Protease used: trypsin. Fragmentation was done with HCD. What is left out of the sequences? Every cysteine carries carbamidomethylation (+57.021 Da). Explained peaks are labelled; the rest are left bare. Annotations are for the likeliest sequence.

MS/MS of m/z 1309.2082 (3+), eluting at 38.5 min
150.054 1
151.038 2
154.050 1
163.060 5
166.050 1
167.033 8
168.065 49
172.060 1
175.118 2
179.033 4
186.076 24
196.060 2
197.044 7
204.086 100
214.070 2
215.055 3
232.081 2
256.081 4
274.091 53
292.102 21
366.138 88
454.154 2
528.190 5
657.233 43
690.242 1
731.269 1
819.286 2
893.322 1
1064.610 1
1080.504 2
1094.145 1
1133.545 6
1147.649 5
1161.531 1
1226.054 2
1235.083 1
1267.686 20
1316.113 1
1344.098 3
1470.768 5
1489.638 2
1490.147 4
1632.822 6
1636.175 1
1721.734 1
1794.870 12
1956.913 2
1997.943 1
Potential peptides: unknown